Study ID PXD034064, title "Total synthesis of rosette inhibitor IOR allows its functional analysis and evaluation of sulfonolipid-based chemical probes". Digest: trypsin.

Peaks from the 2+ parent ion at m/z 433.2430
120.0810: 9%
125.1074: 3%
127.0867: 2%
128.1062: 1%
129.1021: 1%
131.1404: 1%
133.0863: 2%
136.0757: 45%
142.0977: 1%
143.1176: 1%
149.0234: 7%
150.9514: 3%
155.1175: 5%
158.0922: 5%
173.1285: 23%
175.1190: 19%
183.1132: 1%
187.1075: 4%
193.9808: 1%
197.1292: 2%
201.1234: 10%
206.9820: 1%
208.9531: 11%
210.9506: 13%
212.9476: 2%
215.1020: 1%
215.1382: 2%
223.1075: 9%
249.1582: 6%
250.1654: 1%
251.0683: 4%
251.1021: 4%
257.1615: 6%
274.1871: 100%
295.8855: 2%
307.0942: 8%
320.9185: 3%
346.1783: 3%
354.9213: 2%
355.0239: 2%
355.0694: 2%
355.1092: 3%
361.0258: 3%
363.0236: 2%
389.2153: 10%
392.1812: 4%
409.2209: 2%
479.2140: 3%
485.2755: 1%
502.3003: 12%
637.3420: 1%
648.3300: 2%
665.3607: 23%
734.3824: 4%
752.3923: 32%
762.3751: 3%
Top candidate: LSYLDVR (almost certain, 99%)
Formula: C39H64N10O12
Error: +1.1 ppm
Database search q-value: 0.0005
Source protein: cGMP-dependent protein kinase (PTSG_10105, F2UPI0)
Position in protein: 422-428
Species: Salpingoeca rosetta
Order not shown by the fragments: none
Peaks accounted for: Imm-Y = 136.0757, y1-NH3 = 158.0922, a2 = 173.1285, y1 = 175.1190, b2-H2O = 183.1132, internal-DV-CO = 187.1075, b2 = 201.1234, internal-DV = 215.1020, internal-SY-CO = 223.1075, internal-SY = 251.1021, y2-NH3 = 257.1615, y2 = 274.1871, b3-H2O = 346.1783, y3 = 389.2153, internal-YLD = 392.1812, internal-SYLD = 479.2140, y4-NH3 = 485.2755, y4 = 502.3003, y5-NH3 = 648.3300, y5 = 665.3607, y6-H2O = 734.3824, y6 = 752.3923